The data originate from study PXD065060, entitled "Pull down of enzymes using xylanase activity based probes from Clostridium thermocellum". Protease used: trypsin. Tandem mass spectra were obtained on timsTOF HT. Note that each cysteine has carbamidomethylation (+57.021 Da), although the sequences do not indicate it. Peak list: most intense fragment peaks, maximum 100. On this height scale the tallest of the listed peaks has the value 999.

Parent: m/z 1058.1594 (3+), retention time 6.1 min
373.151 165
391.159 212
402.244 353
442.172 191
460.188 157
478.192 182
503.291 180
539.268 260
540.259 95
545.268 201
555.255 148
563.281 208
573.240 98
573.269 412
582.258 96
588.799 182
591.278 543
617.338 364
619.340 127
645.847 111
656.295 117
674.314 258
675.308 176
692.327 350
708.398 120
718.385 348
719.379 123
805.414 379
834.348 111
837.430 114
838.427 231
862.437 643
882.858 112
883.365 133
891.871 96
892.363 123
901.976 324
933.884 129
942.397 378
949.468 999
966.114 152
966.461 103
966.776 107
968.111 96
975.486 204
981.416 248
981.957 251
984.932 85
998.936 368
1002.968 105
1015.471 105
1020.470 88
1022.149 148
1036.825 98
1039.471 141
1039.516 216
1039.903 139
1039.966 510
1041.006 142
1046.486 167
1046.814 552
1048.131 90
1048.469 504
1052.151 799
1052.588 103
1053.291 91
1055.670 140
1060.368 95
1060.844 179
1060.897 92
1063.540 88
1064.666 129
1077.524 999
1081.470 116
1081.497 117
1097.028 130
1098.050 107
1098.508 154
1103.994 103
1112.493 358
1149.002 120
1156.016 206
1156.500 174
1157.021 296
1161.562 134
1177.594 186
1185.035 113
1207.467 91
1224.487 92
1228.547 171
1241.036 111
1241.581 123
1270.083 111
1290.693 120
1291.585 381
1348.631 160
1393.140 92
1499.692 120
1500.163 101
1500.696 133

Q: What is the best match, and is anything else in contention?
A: EFNSITCENEM[+15.9949]KPDATLVQSGSTNTNIR (0.99)

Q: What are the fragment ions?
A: b3-H2O = 373.151, b3 = 391.159, y3 = 402.244, b4-H2O = 460.188, b4 = 478.192, y4 = 503.291, y10++ = 539.268, a5 = 563.281, b5-H2O = 573.269, y11++ = 588.799, b5 = 591.278, y5 = 617.338, b6-H2O = 674.314, b6-NH3 = 675.308, b6 = 692.327, y6 = 718.385, y7 = 805.414, b7-H2O = 834.348, y16++ = 837.430, y8 = 862.437, b15-H2O++ = 882.858, b15-NH3++ = 883.365, b15++ = 891.871, b16-NH3++ = 933.884, b16++ = 942.397, y9 = 949.468, y26+++ = 966.114, b17++ = 998.936, precursor-CH4SO+++ = 1036.825, b18-H2O++ = 1039.471, y19++ = 1039.516, b18-NH3++ = 1039.966, b18++ = 1048.469, precursor-H2O+++ = 1052.151, y10 = 1077.524, b19-NH3++ = 1103.994, b19++ = 1112.493, b20++ = 1156.016, b10-NH3 = 1207.467, b10 = 1224.487, y23++ = 1291.585, b27++ = 1499.692